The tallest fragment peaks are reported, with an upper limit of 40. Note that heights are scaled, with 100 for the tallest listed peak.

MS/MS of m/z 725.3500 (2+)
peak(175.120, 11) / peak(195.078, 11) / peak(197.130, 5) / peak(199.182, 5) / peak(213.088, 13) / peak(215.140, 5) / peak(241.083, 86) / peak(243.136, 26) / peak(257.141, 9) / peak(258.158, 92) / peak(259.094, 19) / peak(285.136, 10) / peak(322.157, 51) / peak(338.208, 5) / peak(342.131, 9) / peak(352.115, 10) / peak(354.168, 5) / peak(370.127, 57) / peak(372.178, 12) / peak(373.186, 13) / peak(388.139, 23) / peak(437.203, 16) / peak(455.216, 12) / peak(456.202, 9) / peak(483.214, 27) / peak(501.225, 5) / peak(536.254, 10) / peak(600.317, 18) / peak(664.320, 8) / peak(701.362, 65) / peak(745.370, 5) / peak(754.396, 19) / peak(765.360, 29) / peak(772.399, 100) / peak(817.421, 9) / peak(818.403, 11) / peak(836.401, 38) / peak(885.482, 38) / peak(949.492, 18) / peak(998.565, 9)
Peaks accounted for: y1 +R at 175.120 | y2 +M[+15.9949] at 322.157 | y4 +VD at 536.254 | y5 +Q at 664.320 | y6 +T at 765.360 | y7 +A at 836.401 | y8 +L at 949.492 | b2 +EE at 259.094 | b3 +E at 388.139 | b4 +L at 501.225 | y2-64 at 258.158 | y3-64 at 373.186 | y5-64 at 600.317 | y6-64 at 701.362 | y7-64 at 772.399 | y8-64 at 885.482 | y9-64 at 998.565 | b2-18 at 241.083 | b3-18 at 370.127 | b4-18 at 483.214 | internal EL-28 at 215.140 | internal EL at 243.136 | internal EEL-18 at 354.168 | internal EEL at 372.178
Candidate: EEELLATQVDM[+15.9949]R - 0.99
Modified residues: oxidation on M11
Elemental formula: C59H100N16O24S
Precursor mass error: +2.6 ppm
Source protein: Coiled-coil domain-containing protein 50 (CCDC50, Q8IVM0)
Protein positions: 184-195
Organism: Homo sapiens
Observed mass: 1448.685 Da
Residues whose order the peaks leave open: V9-D10

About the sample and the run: Organism(s): Homo sapiens. Tandem mass spectra were obtained by HCD.